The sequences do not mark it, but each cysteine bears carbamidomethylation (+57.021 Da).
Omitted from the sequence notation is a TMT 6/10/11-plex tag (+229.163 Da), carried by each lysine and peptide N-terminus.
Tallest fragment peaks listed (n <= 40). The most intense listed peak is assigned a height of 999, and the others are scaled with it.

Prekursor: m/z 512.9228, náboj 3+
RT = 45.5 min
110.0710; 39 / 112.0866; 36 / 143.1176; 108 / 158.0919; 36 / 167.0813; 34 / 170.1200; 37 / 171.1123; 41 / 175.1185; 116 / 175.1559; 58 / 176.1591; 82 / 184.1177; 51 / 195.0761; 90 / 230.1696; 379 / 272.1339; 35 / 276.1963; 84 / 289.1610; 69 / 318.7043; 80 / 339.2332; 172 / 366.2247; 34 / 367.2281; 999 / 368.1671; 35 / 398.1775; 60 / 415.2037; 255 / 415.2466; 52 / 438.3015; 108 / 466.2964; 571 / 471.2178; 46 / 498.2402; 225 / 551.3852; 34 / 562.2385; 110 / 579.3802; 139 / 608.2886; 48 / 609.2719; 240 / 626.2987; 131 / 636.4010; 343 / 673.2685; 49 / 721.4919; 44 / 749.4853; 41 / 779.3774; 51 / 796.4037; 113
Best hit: HVIGLQM(+15.99)GS(+79.97)NR 99%
Mods: oxidation on M7 and phosphorylation on S9 | Formula: C58[13C]4H107N19[15N]O21PS | Calculated monoisotopic mass: 1535.7483 Da | Precursor mass error: -1.1 ppm | Matched intensity: 72% | Bonds covered: 7 of 10 | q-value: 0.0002 | Residues whose order the peaks leave open: Q6-S9
Fragment annotation: 110.0710 -> imm H, 112.0866 -> imm R-NH3, 143.1176 -> int(IG-CO), 158.0919 -> y1-NH3, 171.1123 -> int(IG), 175.1185 -> y1, 184.1177 -> b1^2, 230.1696 -> whole tag, 272.1339 -> y2-NH3, 289.1610 -> y2, 318.7043 -> b4^2, 339.2332 -> a1, 367.2281 -> b1, 415.2037 -> y4-H3PO4, 438.3015 -> a2, 466.2964 -> b2, 551.3852 -> a3, 562.2385 -> y5-H3PO4, 579.3802 -> b3, 636.4010 -> b4, 721.4919 -> a5, 749.4853 -> b5

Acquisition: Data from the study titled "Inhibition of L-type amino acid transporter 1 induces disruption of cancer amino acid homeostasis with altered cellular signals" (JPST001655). Organism: Homo sapiens. Sample conditions: material: biliary tract cancer cells; strain: KKU-100; time: 30 min; extract: Fe(III)-IMAC phosphopeptide enrichment. Proteins were digested with trypsin. Run on Q Exactive.